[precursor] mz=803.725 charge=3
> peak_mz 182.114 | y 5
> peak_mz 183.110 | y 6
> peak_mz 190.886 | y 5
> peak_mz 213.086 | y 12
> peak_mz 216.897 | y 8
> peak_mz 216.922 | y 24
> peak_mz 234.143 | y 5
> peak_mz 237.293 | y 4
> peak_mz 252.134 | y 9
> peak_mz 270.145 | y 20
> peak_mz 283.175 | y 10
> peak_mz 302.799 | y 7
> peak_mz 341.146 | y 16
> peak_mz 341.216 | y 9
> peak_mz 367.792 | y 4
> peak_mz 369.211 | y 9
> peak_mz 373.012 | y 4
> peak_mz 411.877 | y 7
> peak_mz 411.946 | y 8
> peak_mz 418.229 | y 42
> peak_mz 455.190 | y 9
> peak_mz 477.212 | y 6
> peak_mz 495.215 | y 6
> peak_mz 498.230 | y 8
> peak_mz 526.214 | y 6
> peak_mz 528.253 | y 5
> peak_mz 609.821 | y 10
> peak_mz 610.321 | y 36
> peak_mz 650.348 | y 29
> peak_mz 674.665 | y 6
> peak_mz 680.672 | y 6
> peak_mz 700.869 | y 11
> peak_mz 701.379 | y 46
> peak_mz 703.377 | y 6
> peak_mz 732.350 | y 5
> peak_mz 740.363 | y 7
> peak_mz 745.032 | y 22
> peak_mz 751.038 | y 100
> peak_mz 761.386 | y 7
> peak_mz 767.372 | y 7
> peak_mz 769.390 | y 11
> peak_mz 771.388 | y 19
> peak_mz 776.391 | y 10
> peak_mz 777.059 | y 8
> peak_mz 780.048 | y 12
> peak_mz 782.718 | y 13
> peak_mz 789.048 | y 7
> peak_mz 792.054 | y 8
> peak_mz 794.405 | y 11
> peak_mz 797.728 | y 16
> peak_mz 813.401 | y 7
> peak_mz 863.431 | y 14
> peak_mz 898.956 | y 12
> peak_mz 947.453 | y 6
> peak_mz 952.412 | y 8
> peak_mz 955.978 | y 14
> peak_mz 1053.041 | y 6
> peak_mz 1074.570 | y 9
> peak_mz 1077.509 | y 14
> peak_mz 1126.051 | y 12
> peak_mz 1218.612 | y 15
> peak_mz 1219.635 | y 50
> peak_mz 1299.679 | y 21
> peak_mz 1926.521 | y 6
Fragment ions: {"701.38": "y7", "418.23": "y4", "650.35": "y13^2", "1299.68": "y13", "797.73": "precursor-18^3", "341.15": "internal-PDQ", "863.43": "y17^2", "1077.51": "y21^2", "955.98": "y19^2", "780.05": "y23^3", "1126.05": "y22^2", "898.96": "y18^2", "700.87": "y14^2", "769.39": "y15^2", "1074.57": "y11", "947.45": "y19-17^2", "234.14": "y2"}
Best hit: ASPDQNASTHTPQSSAKPSVPSSK
Estimated confidence: firm
Molecular formula: C99H161N31O39
Calculated mass: 2408.1568 Da
Bond coverage: 13 of 23
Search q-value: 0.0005
Species: Mus musculus
Neutral mass: 2408.153 Da

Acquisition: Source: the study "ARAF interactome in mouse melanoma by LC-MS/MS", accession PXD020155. Origin (species): Mus musculus. Experimental condition: strain: NRAS-mutated mouse melanoma cells; material: cultured melanoma cells; medium: HAM F-12 with 10% fetal bovine serum; extract: anti-ARAF immunoprecipitation, on-bead tryptic digest. Digestion of the proteins employed trypsin. Acquisition details: instrument Q Exactive HF-X, fragmentation HCD.